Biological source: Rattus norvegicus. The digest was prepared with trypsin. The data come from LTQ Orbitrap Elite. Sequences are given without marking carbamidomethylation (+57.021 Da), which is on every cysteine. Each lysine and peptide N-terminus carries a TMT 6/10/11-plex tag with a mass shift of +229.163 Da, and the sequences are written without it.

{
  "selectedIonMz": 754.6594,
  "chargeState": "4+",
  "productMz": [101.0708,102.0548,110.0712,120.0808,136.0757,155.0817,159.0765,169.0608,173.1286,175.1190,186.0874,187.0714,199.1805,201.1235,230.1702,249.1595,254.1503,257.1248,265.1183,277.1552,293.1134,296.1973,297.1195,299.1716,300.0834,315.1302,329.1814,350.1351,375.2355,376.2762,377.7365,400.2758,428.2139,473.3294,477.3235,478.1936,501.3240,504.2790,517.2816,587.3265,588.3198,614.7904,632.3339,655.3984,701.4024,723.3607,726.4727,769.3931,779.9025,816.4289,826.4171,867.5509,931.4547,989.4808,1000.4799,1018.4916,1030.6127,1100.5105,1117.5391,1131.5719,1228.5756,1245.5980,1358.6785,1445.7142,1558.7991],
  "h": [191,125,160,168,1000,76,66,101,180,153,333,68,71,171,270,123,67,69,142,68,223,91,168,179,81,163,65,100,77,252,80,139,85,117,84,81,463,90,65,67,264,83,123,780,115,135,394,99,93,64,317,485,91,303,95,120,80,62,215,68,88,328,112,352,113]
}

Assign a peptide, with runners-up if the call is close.
GLTPGVIYEGQLISIQQYGHQEVTR 99%

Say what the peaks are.
136.0757 is imm. Y, 655.3984 is b(5), 867.5509 is b(7), 501.3240 is b(3), 1445.7142 is y(12), 186.0874 is internal GQ, 1245.5980 is y(10), 826.4171 is y(7), 989.4808 is y(8), 230.1702 is tag ion, 293.1134 is internal YE, 1117.5391 is y(9), 101.0708 is imm. Q, 173.1286 is internal IS-CO, 299.1716 is internal GQL, 201.1235 is internal IS, 297.1195 is internal EGQ-H2O, 315.1302 is internal EGQ, 110.0712 is imm. H, 175.1190 is y(1), 265.1183 is internal YE-CO, 400.2758 is b(2), 723.3607 is y(12)^2, 102.0548 is imm. E, 249.1595 is internal IY-CO, 632.3339 is y(5), 473.3294 is a(3), 1558.7991 is y(13), 1358.6785 is y(11), 169.0608 is internal EG-H2O, 350.1351 is internal YEG, 769.3931 is y(6), 779.9025 is y(13)^2, 504.2790 is y(4), 1228.5756 is y(10)-NH3, 428.2139 is internal EGQL, 614.7904 is y(10)-NH3^2, 478.1936 is internal YEGQ, 1030.6127 is b(8), 375.2355 is y(3), 155.0817 is internal PG, 257.1248 is internal QQ, 277.1552 is internal IY, 1131.5719 is y(19)^2, 187.0714 is internal EG, 254.1503 is internal PGV, 159.0765 is internal EG-CO, 329.1814 is internal SIQ, 1100.5105 is y(9)-NH3